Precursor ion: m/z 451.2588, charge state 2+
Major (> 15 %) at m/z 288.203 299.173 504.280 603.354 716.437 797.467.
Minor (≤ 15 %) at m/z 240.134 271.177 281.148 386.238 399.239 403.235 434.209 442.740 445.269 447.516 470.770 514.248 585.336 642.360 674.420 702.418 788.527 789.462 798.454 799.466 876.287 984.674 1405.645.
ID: NALVTDLR (0.99)
Error: +0.2 ppm
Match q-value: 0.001
Protein: NADH dehydrogenase [ubiquinone] 1 alpha subcomplex subunit 6 (ndufa6.L, A0A1L8GNK4)
Position in protein: 69-76
Measured neutral mass: 900.503 Da
Residues whose order the peaks leave open: N1-A2, L7-R8
Ions assigned: 716.437 y6; 603.354 y5; 288.203 y2; 504.280 y4; 299.173 b3; 271.177 a3; 403.235 y3; 442.740 p-NH3++; 585.336 y5-H2O

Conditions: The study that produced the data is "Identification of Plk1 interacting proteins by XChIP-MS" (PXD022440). The origin of the sample is Xenopus laevis. The digesting enzyme was trypsin. MS instrument: TripleTOF 4600.